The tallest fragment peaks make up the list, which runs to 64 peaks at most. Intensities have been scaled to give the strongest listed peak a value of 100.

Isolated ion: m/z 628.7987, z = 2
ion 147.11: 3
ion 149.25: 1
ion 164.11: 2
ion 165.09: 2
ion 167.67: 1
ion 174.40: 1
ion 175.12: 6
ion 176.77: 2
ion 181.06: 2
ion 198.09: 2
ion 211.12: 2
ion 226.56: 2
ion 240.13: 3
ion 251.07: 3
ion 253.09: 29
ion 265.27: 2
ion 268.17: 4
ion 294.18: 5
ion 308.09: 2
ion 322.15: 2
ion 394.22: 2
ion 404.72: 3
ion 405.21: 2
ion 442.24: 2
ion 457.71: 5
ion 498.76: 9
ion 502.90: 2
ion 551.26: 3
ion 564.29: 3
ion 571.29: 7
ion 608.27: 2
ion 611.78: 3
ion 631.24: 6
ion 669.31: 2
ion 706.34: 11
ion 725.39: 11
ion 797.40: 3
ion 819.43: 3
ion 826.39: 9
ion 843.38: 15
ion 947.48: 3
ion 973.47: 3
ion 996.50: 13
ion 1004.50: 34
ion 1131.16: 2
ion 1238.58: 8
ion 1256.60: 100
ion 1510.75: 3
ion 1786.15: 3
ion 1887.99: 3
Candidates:
- DHGGALGPEEFK	0.99
Mods: none
Mass error: -0.4 ppm
Share of listed intensity explained: 31%
Bonds covered: 8 of 11
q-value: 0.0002
Protein: Alpha-actinin-4 (ACTN4, O43707)
Position in protein: 780-791
Organism: Homo sapiens
Identified fragments:
147.11: y1
294.18: y2
706.34: y6
819.43: y7
947.48: y9
1004.50: y10
571.29: y11^2
253.09: b2
551.26: b6
608.27: b7
405.21: y3-H2O
268.17: internal-LGP

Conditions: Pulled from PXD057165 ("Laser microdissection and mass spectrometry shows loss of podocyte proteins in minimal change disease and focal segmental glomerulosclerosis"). Taxonomy: Homo sapiens. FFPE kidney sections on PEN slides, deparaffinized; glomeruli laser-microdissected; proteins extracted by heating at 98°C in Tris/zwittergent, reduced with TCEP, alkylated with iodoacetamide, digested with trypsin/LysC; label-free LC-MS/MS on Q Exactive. Sample details: material: kidney glomeruli (laser-microdissected, FFPE biopsy); clinical group: minimal change disease. Peptides were generated by digestion with trypsin. The instrument in this experiment was Q Exactive.